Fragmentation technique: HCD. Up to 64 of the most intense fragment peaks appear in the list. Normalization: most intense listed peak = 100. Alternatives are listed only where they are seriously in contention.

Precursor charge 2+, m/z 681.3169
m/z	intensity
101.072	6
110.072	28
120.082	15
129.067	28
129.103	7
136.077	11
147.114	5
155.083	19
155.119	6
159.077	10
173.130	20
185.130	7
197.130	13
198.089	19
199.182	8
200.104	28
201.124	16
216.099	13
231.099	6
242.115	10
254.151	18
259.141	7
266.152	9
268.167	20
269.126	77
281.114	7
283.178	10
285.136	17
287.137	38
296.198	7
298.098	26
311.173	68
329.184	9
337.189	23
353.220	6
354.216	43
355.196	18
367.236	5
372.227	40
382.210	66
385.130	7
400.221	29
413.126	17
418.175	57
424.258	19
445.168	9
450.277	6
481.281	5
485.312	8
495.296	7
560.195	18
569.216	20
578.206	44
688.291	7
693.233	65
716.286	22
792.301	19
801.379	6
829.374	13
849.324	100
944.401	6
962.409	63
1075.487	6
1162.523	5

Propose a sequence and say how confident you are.
AGASIIGVN[+0.9840]C[+57.0215]HFD (prob. 99%)

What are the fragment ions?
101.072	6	a2
110.072	28	imm. H
120.082	15	imm. F
129.067	28	b2
129.103	7	?
136.077	11	?
147.114	5	?
155.083	19	?
155.119	6	?
159.077	10	int(AS)
173.130	20	int(SI-CO)
185.130	7	?
197.130	13	?
198.089	19	int(GAS-H2O)
199.182	8	?
200.104	28	b3
201.124	16	int(SI)
216.099	13	int(GAS)
231.099	6	?
242.115	10	?
254.151	18	?
259.141	7	a4
266.152	9	?
268.167	20	?
269.126	77	b4-H2O
281.114	7	y2
283.178	10	?
285.136	17	int(HF)
287.137	38	b4
296.198	7	?
298.098	26	int(C[+57.0215]H)
311.173	68	?
329.184	9	int(GASI)
337.189	23	?
353.220	6	?
354.216	43	?
355.196	18	?
367.236	5	?
372.227	40	a5
382.210	66	b5-H2O
385.130	7	?
400.221	29	b5
413.126	17	int(N[+0.9840]C[+57.0215]H)
418.175	57	y3
424.258	19	?
445.168	9	int(C[+57.0215]HF)
450.277	6	?
481.281	5	?
485.312	8	?
495.296	7	b6-H2O
560.195	18	y4-H2O
569.216	20	?
578.206	44	y4
688.291	7	?
693.233	65	y5
716.286	22	?
792.301	19	y6
801.379	6	?
829.374	13	?
849.324	100	y7
944.401	6	y8-H2O
962.409	63	y8
1075.487	6	y9
1162.523	5	y10

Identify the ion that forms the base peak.
m/z 849.324 corresponds to y7, i.e. the last 7 residues (GVNCHFD), charge 1+.

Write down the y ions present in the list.
y2, y3, y4, y5, y6, y7, y8, y9 and y10.

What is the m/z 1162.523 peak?
The signal at m/z 1162.523 is annotated y10: the last 10 residues (SIIGVNCHFD), charge 1+.

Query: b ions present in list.
b2, b3, b4 and b5.